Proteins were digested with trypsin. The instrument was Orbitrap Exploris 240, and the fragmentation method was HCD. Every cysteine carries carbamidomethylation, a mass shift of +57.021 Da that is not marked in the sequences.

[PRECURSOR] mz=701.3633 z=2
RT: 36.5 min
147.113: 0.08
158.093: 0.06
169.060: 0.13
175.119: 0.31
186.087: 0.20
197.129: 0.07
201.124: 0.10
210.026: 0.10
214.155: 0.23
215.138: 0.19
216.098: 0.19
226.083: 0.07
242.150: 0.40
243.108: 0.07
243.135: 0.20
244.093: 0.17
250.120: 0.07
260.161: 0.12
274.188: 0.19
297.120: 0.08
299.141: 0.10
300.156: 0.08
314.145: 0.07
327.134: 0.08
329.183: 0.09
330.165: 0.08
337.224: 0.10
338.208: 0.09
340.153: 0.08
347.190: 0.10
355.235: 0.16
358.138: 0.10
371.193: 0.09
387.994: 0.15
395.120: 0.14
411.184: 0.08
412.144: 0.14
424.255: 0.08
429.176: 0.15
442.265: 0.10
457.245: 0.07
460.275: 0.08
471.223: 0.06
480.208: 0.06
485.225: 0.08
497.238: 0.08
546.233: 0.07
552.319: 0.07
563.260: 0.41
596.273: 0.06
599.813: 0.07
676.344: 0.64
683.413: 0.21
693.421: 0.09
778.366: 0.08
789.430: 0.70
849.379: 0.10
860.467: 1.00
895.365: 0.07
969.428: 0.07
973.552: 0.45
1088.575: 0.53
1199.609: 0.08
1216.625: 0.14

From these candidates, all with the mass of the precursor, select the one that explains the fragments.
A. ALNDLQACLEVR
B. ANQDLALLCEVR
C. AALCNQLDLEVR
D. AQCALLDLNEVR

ANQDLALLCEVR, choice B.

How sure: 0.99
Annotation:
158.09: a2
169.06: b2-NH3
175.12: y1
186.09: b2
216.10: internal QD-CO
243.11: internal NQ
244.09: internal QD
274.19: y2
297.12: b3-NH3
300.16: internal DLA
314.15: b3
358.14: internal NQD
412.14: b4-NH3
429.18: b4
471.22: internal NQDL
546.23: y4-NH3
563.26: y4
596.27: b6-NH3
599.81: y10-H2O++
676.34: y5
789.43: y6
860.47: y7
973.55: y8
1088.58: y9
1199.61: y10-NH3